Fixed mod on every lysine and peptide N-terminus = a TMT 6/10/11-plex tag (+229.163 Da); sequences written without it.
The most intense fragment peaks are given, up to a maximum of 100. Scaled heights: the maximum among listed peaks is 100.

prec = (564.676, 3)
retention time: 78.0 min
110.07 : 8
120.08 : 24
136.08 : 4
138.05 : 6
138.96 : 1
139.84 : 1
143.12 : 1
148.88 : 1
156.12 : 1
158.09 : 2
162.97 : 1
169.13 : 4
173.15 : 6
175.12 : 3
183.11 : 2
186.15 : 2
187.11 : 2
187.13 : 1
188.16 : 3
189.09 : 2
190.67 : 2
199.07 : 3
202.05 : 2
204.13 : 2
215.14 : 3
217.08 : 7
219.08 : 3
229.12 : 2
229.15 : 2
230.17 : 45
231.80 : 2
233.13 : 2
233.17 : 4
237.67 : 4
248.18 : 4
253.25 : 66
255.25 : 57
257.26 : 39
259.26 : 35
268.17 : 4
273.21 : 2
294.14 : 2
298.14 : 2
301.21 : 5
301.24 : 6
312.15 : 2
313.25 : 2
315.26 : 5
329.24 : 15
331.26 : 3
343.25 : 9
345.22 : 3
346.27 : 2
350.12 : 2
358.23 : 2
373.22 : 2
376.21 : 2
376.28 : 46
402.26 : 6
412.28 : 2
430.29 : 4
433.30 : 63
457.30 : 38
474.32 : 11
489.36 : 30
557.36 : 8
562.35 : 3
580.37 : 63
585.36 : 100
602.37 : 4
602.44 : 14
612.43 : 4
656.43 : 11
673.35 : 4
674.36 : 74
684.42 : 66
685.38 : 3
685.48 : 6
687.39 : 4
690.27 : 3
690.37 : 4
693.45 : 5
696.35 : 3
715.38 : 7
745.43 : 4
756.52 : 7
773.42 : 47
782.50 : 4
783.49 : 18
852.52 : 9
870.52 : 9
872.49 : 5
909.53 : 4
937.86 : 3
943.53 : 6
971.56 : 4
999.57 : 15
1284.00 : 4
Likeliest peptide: VQQVVSEIFGK (prob. 99%)
Share of listed intensity explained: 49% | Bonds covered: 10 of 10 | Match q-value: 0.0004 | Residues whose order the peaks leave open: none
Annotation: 120.08 (F immonium); 187.11 (internal-VS); 189.09 (internal-SE-CO); 199.07 (internal-SE-H2O); 217.08 (internal-SE); 230.17 (cleaved tag); 301.24 (a1); 329.24 (b1); 376.28 (y1); 433.30 (y2); 457.30 (b2); 557.36 (a3); 562.35 (y3-H2O); 580.37 (y3); 585.36 (b3); 656.43 (a4); 684.42 (b4); 693.45 (y4); 783.49 (b5); 852.52 (b6-H2O); 870.52 (b6); 909.53 (y6); 999.57 (b7)

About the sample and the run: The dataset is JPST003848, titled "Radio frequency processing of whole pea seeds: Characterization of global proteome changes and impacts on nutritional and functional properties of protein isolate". Origin (species): Lathyrus oleraceus subsp. oleraceus. Sample details: material: seed protein isolate. Proteolysis was carried out with trypsin. Which instrument? Q Exactive.